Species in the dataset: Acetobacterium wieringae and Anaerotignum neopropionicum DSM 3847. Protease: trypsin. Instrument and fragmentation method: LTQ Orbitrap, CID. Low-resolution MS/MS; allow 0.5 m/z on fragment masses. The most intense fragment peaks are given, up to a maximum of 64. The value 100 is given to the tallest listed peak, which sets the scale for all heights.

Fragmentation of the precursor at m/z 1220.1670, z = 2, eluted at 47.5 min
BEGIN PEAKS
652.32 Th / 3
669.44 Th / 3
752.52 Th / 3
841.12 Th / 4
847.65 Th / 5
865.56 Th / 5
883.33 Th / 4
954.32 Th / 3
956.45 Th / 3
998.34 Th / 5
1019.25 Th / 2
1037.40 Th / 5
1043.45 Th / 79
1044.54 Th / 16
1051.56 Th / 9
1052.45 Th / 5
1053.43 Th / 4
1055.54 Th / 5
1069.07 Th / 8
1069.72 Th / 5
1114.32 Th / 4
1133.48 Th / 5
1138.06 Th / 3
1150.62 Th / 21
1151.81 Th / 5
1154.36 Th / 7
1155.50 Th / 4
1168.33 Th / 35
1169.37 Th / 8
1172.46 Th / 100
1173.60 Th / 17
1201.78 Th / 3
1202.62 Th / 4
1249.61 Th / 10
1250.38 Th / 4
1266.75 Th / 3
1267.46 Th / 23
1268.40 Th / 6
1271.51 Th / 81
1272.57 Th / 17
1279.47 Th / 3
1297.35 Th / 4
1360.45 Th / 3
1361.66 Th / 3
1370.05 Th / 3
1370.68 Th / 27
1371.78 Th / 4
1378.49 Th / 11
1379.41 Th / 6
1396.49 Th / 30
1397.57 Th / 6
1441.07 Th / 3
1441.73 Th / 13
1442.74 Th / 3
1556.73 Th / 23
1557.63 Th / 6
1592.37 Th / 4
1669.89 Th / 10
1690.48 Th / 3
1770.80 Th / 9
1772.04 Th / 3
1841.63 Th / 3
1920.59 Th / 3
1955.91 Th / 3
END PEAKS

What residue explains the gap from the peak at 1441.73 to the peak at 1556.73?
The gap is 115.00, which matches aspartate (D), residue mass 115.03.

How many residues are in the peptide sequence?
Length: 24 residues.

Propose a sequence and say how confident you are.
IVDGVNATLDAVVEPVQEASATLK 0.90

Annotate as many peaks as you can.
1043.45,y10
1172.46,y11
1271.51,y12
1370.68,y13
1441.73,y14
1556.73,y15
1669.89,y16
1770.80,y17
1955.91,y19
883.33,b9
998.34,b10
1168.33,b12
1267.46,b13
1396.49,b14
652.32,b7-NH3
1051.56,b11-H2O
1150.62,b12-H2O
1249.61,b13-H2O
1378.49,b14-H2O
1044.54,y10 isotope
1151.81,b12-H2O isotope
1169.37,b12 isotope
1173.60,y11 isotope
1268.40,b13 isotope
1272.57,y12 isotope
1371.78,y13 isotope
1379.41,b14-H2O isotope
1397.57,b14 isotope
1442.74,y14 isotope
1557.63,y15 isotope

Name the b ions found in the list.
b9, b10, b12, b13 and b14.

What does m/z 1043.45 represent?
m/z: 1043.45 | Ion: y10 | Description: the last 10 residues (PVQEASATLK), charge 1+

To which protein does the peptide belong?
HAMP domain-containing protein (FXB42_10060, A0A5D0WLL8, Acetobacterium wieringae), residues 560 to 583 (shared; other genes: 1).